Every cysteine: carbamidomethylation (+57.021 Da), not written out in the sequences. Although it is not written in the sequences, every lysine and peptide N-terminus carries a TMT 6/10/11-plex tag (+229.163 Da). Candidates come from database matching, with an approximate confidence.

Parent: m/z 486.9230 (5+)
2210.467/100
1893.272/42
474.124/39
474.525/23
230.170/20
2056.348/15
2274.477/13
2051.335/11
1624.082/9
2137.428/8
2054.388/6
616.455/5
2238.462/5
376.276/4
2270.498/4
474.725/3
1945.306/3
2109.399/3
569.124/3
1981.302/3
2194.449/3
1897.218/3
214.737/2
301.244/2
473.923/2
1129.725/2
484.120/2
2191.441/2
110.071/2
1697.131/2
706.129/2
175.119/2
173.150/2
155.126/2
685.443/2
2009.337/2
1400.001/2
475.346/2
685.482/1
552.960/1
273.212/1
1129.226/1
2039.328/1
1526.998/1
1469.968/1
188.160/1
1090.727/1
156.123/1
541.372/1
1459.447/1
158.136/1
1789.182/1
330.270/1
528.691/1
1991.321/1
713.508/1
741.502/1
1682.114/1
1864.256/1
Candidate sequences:
1. M(ox)KAPEKKPLVK, probability 90%
Molecular formula: C98[13C]20H205N20[15N]5O25S
Matched intensity: 21%
Bond coverage: 6 of 10
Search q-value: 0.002
Assignments: 376.276 y(1), 475.346 y(2), 685.482 y(4), 1400.001 y(6), 1697.131 y(9), 2054.388 y(10), 741.502 b(3)-64, 1682.114 b(7)-64, 1991.321 b(10)-64, 474.124 parent-64^5, 230.170 cleaved tag

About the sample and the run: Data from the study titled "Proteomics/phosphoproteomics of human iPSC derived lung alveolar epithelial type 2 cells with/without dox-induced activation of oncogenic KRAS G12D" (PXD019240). This one is from Homo sapiens. The sample: strain: iPSC line with NKX2-1 GFP and SFTPC tdTomato reporters; material: iPSC-derived alveolar epithelial type 2 cells; genotype: doxycycline-inducible KRAS G12D in AAVS1; extract: phosphopeptide enrichment; tmt mix: doxycycline vs vehicle. Proteolytic enzyme: trypsin. Measurements were performed with Q Exactive HF-X as the instrument. Charge deconvolution was applied to those fragments whose charge was readable.